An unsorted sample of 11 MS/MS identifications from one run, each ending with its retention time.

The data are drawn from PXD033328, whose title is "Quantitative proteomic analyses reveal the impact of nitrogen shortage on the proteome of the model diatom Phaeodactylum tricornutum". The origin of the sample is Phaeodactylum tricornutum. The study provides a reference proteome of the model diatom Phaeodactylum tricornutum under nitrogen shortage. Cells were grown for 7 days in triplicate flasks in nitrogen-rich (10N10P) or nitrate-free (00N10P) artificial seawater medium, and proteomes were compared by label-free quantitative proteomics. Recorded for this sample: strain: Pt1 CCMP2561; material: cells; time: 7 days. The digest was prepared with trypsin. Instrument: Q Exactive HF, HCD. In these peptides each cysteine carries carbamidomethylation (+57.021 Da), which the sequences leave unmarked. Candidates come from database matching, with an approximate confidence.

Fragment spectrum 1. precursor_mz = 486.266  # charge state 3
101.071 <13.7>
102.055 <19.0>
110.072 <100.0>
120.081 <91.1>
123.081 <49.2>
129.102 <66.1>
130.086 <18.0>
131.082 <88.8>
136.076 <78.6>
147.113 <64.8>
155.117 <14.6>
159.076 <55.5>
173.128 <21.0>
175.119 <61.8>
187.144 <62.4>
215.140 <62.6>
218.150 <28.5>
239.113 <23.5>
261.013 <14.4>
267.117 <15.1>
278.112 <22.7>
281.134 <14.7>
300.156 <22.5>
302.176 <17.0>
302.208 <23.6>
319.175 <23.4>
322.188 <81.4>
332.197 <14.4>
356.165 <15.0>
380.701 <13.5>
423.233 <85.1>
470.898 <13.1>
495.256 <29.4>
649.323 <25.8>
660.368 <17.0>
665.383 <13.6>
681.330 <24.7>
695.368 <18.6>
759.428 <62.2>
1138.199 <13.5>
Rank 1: HTIAPEISLYNAK
P(correct): 0.99
Fragment assignments:
102.055 imm. E
110.072 imm. H
129.102 y1-18
130.086 y1-17
136.076 imm. Y
147.113 y1
218.150 y2
239.113 b2
332.197 y3
423.233 b4
495.256 y4
649.323 b6
660.368 y12^2+
695.368 y6
Elution time: 46.1 minutes

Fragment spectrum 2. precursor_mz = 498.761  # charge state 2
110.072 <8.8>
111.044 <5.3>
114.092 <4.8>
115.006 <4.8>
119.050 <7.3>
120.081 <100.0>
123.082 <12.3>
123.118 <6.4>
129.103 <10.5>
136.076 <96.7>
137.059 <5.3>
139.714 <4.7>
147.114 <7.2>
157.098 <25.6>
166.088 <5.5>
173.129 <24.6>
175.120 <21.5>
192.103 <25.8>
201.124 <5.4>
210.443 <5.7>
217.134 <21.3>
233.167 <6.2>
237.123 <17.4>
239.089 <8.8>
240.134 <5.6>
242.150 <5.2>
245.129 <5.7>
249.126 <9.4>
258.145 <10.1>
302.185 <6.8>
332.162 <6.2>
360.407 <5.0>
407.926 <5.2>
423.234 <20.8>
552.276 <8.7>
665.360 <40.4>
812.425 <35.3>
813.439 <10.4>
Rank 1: SPFLETFR
P(correct): 0.99
Fragment assignments:
120.081 imm. F
157.098 a2
175.120 y1
217.134 internal-PF-28
245.129 internal-PF
332.162 b3
423.234 y3
552.276 y4
665.360 y5
812.425 y6
Elution time: 60.2 minutes

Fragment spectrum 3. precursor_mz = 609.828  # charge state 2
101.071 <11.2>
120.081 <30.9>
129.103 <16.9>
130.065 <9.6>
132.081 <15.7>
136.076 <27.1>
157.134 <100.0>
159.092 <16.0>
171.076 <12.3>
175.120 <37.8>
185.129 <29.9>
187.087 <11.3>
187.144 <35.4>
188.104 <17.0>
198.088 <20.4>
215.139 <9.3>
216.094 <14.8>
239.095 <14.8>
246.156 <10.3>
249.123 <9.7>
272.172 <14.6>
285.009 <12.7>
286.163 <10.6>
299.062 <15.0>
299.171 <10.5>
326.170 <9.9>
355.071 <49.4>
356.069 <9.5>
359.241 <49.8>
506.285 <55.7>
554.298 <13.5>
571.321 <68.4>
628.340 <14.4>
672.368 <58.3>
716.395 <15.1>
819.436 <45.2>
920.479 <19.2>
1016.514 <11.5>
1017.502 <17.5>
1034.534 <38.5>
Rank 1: AINTFTPDIAR
P(correct): 0.99
Fragment assignments:
120.081 imm. F
157.134 a2
175.120 y1
185.129 b2
246.156 y2
249.123 internal-TF
286.163 y5^2+
299.171 b3
326.170 internal-PDI
359.241 y3
554.298 y5-17
571.321 y5
672.368 y6
819.436 y7
920.479 y8
1016.514 y9-18
1017.502 y9-17
1034.534 y9
Elution time: 49.6 minutes

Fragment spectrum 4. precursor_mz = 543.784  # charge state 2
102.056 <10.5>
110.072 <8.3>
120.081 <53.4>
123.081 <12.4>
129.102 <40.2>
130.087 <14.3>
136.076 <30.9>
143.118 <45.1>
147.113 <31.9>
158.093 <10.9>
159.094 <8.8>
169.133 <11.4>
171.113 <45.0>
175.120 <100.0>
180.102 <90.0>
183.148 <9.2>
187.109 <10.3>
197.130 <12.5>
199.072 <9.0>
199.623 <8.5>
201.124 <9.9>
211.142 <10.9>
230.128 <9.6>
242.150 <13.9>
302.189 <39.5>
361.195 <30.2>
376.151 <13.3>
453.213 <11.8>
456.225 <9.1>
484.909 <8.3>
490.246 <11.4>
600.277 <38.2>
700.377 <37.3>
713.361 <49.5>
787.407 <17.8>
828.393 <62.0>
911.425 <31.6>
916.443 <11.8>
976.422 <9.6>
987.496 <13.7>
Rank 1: VAESPLEWR
P(correct): 0.99
Fragment assignments:
102.056 imm. E
143.118 a2
158.093 y1-17
159.094 imm. W
171.113 b2
175.120 y1
361.195 y2
490.246 y3
700.377 y5
787.407 y6
916.443 y7
987.496 y8
Elution time: 51.5 minutes

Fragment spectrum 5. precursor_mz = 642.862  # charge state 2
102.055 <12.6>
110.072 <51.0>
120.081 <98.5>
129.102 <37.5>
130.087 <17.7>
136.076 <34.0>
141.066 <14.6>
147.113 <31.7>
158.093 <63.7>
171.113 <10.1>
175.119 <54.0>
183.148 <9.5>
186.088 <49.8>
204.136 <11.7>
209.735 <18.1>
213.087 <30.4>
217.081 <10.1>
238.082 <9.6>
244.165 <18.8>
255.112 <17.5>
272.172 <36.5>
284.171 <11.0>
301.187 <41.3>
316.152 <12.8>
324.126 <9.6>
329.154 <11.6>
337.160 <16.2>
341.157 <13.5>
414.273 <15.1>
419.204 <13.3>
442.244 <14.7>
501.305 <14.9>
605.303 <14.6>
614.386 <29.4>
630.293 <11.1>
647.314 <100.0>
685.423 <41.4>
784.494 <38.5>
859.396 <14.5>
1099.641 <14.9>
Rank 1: NASEVVALSIGPK
P(correct): 0.99
Fragment assignments:
102.055 imm. E
129.102 y1-18
130.087 y1-17
147.113 y1
158.093 a2
186.088 b2
244.165 y2
255.112 b3-18
301.187 y3
316.152 internal-SEV
414.273 y4
501.305 y5
614.386 y6
685.423 y7
784.494 y8
1099.641 y11
Elution time: 54.7 minutes

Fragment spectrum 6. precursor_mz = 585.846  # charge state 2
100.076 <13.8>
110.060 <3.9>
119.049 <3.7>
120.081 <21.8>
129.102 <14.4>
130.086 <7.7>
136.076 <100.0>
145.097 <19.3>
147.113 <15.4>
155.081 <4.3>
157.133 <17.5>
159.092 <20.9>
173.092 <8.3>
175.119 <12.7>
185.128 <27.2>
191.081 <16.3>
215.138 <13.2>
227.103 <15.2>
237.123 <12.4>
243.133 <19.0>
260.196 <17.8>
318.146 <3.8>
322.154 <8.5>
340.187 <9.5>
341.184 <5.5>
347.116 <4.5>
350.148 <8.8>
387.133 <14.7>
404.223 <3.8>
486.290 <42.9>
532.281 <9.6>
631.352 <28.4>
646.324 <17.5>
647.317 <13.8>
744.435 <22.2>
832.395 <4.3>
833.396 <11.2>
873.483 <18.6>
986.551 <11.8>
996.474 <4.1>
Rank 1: LALEIVQQTR
P(correct): 0.99
Fragment assignments:
157.133 a2
175.119 y1
185.128 b2
404.223 y3
532.281 y4
631.352 y5
744.435 y6
873.483 y7
986.551 y8
Elution time: 51.9 minutes

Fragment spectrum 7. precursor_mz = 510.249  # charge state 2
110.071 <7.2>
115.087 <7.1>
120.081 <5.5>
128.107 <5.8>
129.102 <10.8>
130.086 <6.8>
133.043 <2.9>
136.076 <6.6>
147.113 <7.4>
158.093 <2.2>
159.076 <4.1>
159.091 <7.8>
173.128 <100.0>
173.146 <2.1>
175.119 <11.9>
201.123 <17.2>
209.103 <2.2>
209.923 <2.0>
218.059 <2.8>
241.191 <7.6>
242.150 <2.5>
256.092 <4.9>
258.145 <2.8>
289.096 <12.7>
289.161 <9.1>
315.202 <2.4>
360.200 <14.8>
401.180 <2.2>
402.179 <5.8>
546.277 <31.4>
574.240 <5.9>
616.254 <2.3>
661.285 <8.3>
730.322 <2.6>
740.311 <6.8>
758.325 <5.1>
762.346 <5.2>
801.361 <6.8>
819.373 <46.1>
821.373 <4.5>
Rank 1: SLGTDWAGGR
P(correct): 0.99
Fragment assignments:
158.093 y1-17
159.076 internal-GT
159.091 imm. W
173.128 a2
175.119 y1
201.123 b2
258.145 b3
289.161 y3
360.200 y4
546.277 y5
762.346 y7
801.361 y8-18
819.373 y8
Elution time: 32.1 minutes

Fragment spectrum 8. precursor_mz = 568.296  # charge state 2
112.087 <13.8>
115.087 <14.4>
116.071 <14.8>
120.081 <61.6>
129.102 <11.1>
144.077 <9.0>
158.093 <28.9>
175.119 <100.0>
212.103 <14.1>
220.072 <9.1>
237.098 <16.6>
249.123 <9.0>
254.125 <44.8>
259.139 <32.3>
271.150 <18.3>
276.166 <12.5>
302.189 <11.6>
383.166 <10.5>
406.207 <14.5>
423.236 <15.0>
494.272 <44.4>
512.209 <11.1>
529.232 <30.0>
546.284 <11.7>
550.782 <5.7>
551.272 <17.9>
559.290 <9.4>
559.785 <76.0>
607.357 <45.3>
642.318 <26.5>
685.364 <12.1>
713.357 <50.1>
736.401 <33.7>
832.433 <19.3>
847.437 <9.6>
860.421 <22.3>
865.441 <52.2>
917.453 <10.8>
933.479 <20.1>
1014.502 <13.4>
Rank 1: NREEIAFTR
P(correct): 0.99
Fragment assignments:
112.087 imm. R-17
120.081 imm. F
158.093 y1-17
175.119 y1
249.123 internal-FT
254.125 b2-17
259.139 y2-17
271.150 b2
276.166 y2
383.166 b3-17
406.207 y3-17
423.236 y3
494.272 y4
512.209 b4-17
529.232 b4
559.290 precursor-18^2+
559.785 precursor-17^2+
607.357 y5
642.318 b5
685.364 a6
713.357 b6
736.401 y6
832.433 a7
847.437 y7-18
860.421 b7
865.441 y7
Elution time: 20.5 minutes

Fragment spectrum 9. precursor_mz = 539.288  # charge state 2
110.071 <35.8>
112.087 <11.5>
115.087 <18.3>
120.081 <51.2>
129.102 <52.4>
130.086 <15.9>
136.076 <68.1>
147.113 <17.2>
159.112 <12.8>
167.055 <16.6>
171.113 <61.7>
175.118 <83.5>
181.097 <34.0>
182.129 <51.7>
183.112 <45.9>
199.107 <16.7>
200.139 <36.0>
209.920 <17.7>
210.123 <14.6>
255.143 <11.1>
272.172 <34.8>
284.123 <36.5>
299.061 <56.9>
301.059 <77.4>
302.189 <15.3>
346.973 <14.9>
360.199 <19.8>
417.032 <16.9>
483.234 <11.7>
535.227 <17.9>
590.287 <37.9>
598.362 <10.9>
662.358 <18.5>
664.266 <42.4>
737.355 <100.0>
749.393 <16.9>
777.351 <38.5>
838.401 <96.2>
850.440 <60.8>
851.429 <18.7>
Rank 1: QVTSYVQPR
P(correct): 0.99
Fragment assignments:
112.087 imm. R-17
136.076 imm. Y
175.118 y1
200.139 a2
210.123 b2-18
255.143 y2-17
272.172 y2
662.358 y5
749.393 y6
850.440 y7
Elution time: 18.2 minutes

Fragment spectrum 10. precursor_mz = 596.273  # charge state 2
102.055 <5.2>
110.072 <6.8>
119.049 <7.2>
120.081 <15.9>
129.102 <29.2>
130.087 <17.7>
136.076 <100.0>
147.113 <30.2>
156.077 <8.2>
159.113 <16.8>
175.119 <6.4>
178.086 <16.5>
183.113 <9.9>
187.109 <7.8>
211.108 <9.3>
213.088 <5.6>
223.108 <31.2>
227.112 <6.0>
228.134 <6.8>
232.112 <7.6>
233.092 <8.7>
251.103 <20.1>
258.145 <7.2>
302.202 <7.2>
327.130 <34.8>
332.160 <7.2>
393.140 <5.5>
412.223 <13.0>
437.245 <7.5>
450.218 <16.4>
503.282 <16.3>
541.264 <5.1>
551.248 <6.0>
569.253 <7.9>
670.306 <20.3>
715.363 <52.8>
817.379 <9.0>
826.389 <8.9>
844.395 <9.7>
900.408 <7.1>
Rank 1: LNM[Oxidation]FGYSSEK
P(correct): 0.99
Fragment assignments:
102.055 imm. E
120.081 imm. F
129.102 y1-18
130.087 y1-17
136.076 imm. Y
147.113 y1
211.108 b2-17
228.134 b2
258.145 y2-18
450.218 y4
670.306 y6
817.379 y7
900.408 y8-64
Elution time: 25.0 minutes

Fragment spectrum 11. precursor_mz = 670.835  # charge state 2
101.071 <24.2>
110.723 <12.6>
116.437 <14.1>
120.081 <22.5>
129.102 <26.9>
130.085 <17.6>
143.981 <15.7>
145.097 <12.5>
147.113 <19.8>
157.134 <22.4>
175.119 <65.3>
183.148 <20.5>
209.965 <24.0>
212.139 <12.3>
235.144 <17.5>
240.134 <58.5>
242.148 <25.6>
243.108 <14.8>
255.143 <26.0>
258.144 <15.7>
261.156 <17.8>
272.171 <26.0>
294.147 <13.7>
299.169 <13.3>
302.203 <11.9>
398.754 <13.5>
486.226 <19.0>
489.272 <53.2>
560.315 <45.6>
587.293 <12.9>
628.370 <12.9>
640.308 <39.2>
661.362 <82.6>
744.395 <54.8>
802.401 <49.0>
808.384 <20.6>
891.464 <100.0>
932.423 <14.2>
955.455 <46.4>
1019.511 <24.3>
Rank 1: GSIQFM[Oxidation]TAGTGVR
P(correct): 0.99
Fragment assignments:
101.071 imm. Q
120.081 imm. F
175.119 y1
240.134 b3-18
258.144 b3
489.272 y5
560.315 y6
661.362 y7
744.395 y8-64
891.464 y9-64
Elution time: 32.8 minutes